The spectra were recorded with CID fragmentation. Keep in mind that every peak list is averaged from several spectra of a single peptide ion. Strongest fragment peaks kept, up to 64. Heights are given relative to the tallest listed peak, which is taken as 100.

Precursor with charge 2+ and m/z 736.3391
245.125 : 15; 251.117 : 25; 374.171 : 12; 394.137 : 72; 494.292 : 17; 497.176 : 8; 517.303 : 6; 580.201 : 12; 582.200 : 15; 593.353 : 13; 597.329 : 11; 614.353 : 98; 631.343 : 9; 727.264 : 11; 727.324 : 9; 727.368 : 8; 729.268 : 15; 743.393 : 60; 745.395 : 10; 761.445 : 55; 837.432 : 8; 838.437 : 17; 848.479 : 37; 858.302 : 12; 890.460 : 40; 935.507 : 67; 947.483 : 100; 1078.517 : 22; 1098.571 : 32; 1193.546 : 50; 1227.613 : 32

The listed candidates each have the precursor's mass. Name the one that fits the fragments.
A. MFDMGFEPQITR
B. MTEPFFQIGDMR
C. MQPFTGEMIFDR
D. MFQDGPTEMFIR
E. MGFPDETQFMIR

Option A: MFDMGFEPQITR. Counting the matched b and y ions gives 11 for A, 0 for B, 0 for C, 1 for D and 0 for E.

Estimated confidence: very high
Annotation:
  517.30 y4
  614.35 y5
  743.39 y6
  890.46 y7
  947.48 y8
  1078.52 y9
  1193.55 y10
  394.14 b3
  582.20 b5
  729.27 b6
  858.30 b7
  597.33 y5-NH3
  251.12 a2
  727.32 precursor-H2O^2
  374.17 int FEP